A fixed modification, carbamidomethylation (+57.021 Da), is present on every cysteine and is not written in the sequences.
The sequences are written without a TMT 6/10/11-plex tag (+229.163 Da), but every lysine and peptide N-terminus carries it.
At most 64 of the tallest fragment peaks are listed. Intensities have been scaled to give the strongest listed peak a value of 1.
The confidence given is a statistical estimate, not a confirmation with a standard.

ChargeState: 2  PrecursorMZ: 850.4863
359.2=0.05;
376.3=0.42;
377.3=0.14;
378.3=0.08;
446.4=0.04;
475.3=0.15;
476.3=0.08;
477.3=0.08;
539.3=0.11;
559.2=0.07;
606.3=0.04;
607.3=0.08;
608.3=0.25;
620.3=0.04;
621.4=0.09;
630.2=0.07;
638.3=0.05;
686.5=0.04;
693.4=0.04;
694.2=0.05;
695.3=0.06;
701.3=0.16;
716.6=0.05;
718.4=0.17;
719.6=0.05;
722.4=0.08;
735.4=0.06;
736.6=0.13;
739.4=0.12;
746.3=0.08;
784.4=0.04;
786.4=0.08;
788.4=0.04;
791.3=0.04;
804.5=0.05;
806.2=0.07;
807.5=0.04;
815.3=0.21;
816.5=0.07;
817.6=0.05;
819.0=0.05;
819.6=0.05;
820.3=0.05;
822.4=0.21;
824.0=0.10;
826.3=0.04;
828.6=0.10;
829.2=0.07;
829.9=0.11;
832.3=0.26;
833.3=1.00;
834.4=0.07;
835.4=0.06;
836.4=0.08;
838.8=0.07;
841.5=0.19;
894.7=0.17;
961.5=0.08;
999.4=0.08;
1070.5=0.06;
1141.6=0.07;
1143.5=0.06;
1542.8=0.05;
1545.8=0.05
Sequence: EAEAAFLTVYK (confidence 99%)
Molecular formula: C74[13C]8H128N14[15N]2O22
Precursor mass error: -1.0 ppm
Intensity explained: 27%
Bonds covered: 7 of 10
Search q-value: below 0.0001
Protein's organism: Mus musculus
Observed mass: 1698.958 Da
Order not shown by the fragments: E1-E3, F6-L7
Peak identities: 376.3 -> y1 | 539.3 -> y2 | 638.3 -> y3 | 739.4 -> y4 | 999.4 -> y6 | 1070.5 -> y7 | 1141.6 -> y8 | 559.2 -> b3 | 630.2 -> b4 | 701.3 -> b5 | 961.5 -> b7 | 620.3 -> y3-H2O | 621.4 -> y3-NH3 | 722.4 -> y4-NH3 | 841.5 -> prec-H2O++ | 377.3 -> y1 iso1

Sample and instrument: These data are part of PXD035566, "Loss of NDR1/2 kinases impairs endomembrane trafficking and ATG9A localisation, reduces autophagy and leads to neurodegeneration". The biological material was derived from Mus musculus. Sample details: strain: C57BL/6J background; material: hippocampus; time: postnatal day 20; extract: total proteome (phospho-enrichment flow-through), high-pH reversed-phase fraction; tmt mix: 5 control and 5 Ndr1/2 double knockout hippocampi; fraction: high-pH fraction 4. Digestion was done with trypsin. The peptide ions were fragmented by CID; the mass spectrometer was Orbitrap Eclipse. Fragment m/z values are accurate only to about 0.5.